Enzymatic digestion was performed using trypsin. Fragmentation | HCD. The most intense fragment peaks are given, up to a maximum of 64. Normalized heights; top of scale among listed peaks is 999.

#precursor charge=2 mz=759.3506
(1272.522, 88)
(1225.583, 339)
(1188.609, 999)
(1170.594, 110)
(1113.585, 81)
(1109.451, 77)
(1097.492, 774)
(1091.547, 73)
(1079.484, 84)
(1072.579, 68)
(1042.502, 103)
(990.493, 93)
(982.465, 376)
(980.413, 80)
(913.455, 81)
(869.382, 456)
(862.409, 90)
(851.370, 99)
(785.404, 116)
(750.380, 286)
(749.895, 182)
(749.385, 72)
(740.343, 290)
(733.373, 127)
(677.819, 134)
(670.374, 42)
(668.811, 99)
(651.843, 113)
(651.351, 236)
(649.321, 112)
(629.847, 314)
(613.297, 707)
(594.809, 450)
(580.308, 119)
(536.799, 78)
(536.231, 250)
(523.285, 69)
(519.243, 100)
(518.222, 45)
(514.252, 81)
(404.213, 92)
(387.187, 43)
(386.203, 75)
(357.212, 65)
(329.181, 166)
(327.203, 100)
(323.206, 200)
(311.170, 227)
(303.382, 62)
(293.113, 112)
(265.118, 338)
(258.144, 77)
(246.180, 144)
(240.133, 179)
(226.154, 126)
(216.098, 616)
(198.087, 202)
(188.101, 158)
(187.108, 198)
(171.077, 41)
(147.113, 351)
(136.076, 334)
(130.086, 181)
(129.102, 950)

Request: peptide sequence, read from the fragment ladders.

At charge 2+, a precursor m/z of 759.3506 gives a neutral mass of 1516.687 Da.

Take water plus a proton (19.018) as the start and read the y series from the C-terminus:
y1 147.113: +128.095 = K
y2 246.180: +99.067 = V
y(n) 523.285: +277.105 = a gap that fits N + Y (order open)
y(n) 580.308: +57.023 = G
y(n) 740.343: +160.035 = C(+57.02)
y(n) 869.382: +129.039 = E
y(n) 982.465: +113.083 = L/I
y(n) 1097.492: +115.027 = D
y(n) 1225.583: +128.091 = K
Beyond the last y ion, up to the whole peptide (MH+): 292.11 = a gap that fits E + Y (order open)

b series, read from the N-terminus, starting from a proton (1.007):
b2 293.113: +292.106 = a gap that fits E + Y (order open)
b4 536.231: +243.118 = a gap that fits D + K, or G + W, or R + S (order open)
b5 649.321: +113.090 = L/I
b(n) 1109.451: +460.130 = residues not identified by this step
b(n) 1272.522: +163.071 = Y
From the end of the b ladder to the whole peptide (MH+, less water): 227.16 = a gap that fits K + V (order open)

The complement of y 523.285 lies 114.03 from b 1109.451: a mass that would fit N, or G + G

From these steps alone: [292.106]KDLEC[+57.0215]G[114.03]YVK. I and L are not distinguished.

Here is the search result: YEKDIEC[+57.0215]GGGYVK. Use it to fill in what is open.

292.106 = YE (calculated 292.106)
114.03 = GG (calculated 114.043)
Peptide mass: 1516.687 Da (calculated).

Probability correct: 99%
Peak assignments: 129.102 is y1-H2O+, 130.086 is y1-NH3+, 136.076 is immonium Y, 147.113 is y1+, 240.133 is int. EK-H2O, 246.180 is y2+, 258.144 is int. EK, 265.118 is a2+, 293.113 is b2+, 357.212 is int. KDI, 518.222 is b4-H2O+, 523.285 is y5+, 536.231 is b4+, 580.308 is y6+, 613.297 is y11++, 649.321 is b5+, 668.811 is y12-H2O++, 677.819 is y12++, 740.343 is y7+, 851.370 is y8-H2O+, 869.382 is y8+, 982.465 is y9+, 1079.484 is y10-H2O+, 1097.492 is y10+, 1109.451 is b10+, 1225.583 is y11+, 1272.522 is b11+